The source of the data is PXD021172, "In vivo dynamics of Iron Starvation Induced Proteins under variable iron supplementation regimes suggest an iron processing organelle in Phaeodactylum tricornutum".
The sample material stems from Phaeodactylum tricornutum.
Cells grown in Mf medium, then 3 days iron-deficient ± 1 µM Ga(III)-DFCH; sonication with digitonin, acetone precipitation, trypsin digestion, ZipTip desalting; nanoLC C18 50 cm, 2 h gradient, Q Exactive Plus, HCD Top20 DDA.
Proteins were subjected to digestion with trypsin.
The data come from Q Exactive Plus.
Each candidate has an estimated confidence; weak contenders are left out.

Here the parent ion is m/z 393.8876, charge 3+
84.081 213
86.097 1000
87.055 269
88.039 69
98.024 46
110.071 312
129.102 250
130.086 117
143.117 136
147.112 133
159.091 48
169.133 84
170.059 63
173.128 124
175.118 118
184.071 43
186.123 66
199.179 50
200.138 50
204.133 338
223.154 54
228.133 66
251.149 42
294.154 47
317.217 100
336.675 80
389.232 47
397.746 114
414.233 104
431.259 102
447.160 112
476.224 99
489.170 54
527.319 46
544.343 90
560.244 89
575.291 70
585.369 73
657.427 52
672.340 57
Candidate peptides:
1. NDGVHILNIGK - 0.99
Modified residues: none
Monoisotopic mass: 1178.6408 Da
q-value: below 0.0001
Protein match: 40S ribosomal protein SA (PTTT1_LOCUS25062, A0A8J9T479)
Position in protein: 46-56
Species: Phaeodactylum tricornutum
Observed mass: 1178.641 Da
Order not shown by the fragments: N1-V4
Marked peaks: 86.097 -> imm. L/I, 204.133 -> y2, 110.071 -> imm. H, 87.055 -> a1, 129.102 -> y1-18, 84.081 -> imm. K-17, 147.112 -> y1, 130.086 -> y1-17, 397.746 -> y7(2+), 414.233 -> y4-17, 431.259 -> y4, 317.217 -> y3, 544.343 -> y5, 88.039 -> imm. D, 228.133 -> int LN, 186.123 -> y2-18, 223.154 -> int HI-28, 657.427 -> y6, 200.138 -> int LN-28, 389.232 -> y7-17(2+), 294.154 -> int GVH, 527.319 -> y5-17, 251.149 -> int HI